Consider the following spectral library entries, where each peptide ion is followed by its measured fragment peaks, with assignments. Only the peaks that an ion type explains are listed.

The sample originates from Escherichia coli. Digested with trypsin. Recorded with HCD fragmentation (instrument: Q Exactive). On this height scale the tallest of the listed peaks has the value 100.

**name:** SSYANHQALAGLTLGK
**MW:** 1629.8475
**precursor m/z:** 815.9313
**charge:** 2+
peak_mz    I          annotation
================================
129.102    67         y1-H2O
130.086    28         y1-NH3
136.075    87         immonium Y
147.113    36         y1
186.123    24         y2-H2O
187.107    8          y2-NH3
187.143    9          internal-LT-CO
197.127    10         internal-LT-H2O
204.134    100        y2
215.138    12         internal-LT
252.108    15         internal-NH
254.149    13         internal-GLT-H2O
266.124    13         internal-HQ
272.159    12         internal-GLT
317.218    46         y3
320.124    32         b3-H2O
338.133    14         b3
409.173    13         b4
418.265    34         y4
451.204    8          internal-ANHQ
522.248    9          b10^2
531.349    9          y5
554.826    14         y11^2
588.367    19         y6
632.274    15         a6
638.848    9          y13-NH3^2
659.406    24         y7
660.275    27         b6
771.307    9          b7-NH3
772.493    11         y8
788.329    29         b7
807.411    10         prec-NH3^2
842.348    8          b8-NH3
843.524    21         y9
859.366    30         b8
954.565    9          y10-NH3
971.585    19         y10
1026.469   10         b10-NH3
1043.491   24         b10
1083.488   8          b11-NH3
1100.506   34         b11
1213.597   12         b12
1296.628   13         b13-H2O
Confidence in the match: almost certain